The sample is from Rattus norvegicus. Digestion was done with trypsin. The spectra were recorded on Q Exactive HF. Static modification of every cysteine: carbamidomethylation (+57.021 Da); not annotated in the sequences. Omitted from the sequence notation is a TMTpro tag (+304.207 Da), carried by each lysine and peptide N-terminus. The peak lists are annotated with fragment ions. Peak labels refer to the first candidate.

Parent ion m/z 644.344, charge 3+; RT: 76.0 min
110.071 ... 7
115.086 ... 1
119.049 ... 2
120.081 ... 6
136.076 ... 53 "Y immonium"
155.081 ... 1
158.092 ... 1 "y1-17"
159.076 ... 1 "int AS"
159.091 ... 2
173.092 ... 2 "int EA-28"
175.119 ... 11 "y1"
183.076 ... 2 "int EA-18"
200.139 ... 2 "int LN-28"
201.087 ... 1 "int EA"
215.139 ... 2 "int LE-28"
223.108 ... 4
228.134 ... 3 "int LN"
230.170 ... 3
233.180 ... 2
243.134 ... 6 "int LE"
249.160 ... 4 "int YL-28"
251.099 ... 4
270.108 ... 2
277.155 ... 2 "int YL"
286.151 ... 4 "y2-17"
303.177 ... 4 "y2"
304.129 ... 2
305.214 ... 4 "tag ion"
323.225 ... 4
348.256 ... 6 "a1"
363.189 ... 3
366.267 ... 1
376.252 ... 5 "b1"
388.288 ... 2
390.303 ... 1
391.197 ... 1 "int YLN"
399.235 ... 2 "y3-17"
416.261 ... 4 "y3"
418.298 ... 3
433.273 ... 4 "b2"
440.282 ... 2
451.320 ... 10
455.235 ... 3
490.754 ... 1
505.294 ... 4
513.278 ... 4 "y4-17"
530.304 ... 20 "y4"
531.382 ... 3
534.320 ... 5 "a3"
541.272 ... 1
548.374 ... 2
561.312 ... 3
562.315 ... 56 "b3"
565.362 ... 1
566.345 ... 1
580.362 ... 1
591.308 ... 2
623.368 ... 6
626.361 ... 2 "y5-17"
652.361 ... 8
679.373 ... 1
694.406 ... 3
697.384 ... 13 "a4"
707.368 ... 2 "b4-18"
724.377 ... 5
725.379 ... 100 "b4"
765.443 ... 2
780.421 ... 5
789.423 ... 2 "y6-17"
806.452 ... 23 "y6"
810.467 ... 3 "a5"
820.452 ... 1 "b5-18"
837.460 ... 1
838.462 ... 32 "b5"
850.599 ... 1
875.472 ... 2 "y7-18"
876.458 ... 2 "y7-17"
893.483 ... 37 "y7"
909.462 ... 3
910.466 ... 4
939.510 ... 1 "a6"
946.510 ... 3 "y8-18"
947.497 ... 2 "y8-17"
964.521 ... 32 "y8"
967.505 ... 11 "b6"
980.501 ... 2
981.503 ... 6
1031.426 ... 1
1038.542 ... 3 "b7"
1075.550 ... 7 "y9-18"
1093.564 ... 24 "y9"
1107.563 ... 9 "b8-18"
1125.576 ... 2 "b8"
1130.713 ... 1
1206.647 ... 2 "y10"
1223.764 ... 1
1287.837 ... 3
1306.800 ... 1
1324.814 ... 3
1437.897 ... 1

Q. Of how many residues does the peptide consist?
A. Its length is 14 residues.

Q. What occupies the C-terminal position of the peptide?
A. Arginine, R.

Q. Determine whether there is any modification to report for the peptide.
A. No, nothing to report.

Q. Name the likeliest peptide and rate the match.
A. AGEYLEASYLNLQR (near certain)

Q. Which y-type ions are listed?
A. y1, y2, y3, y4, y6, y7, y8, y9 and y10.